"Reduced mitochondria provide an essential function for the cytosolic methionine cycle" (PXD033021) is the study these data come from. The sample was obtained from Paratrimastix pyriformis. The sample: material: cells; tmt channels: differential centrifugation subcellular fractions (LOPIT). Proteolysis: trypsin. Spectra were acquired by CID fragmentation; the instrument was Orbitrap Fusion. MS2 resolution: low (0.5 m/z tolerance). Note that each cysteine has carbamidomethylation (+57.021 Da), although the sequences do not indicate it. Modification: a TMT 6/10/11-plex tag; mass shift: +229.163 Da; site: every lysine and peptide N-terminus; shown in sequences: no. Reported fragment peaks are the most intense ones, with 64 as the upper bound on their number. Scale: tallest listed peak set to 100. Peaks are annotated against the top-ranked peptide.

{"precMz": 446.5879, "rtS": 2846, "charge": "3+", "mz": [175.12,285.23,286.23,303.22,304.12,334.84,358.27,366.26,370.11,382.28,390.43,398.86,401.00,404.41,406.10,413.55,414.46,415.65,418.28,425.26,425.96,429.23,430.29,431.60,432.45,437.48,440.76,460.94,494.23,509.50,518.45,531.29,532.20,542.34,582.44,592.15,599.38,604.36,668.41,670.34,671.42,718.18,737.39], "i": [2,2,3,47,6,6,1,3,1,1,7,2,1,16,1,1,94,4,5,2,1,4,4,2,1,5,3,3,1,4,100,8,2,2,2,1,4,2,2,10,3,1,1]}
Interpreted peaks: 175.12 y(1) | 303.22 y(2) | 418.28 y(3) | 531.29 y(4) | 668.41 y(5) | 334.84 y(5) 2+ | 429.23 b(2) | 542.34 b(3) | 599.38 b(4) | 670.34 b(5) | 404.41 b(6) 2+ | 460.94 b(7) 2+ | 518.45 b(8) 2+ | 286.23 y(2)-NH3 | 532.20 y(4) 13C | 671.42 b(5) 13C
Candidate: QALGAHLDQR
ID confidence: 99%
Could also be: -
Mods: only the fixed ones | Mass error: +0.3 ppm | Bond coverage: 8 of 9 | From protein: formate--tetrahydrofolate ligase (PAPYR_5307, A0ABQ8UMU2) | Neutral mass: 1336.742 Da | Peptide ends: one end was not made by the enzyme | Residues whose order the peaks leave open: Q1-A2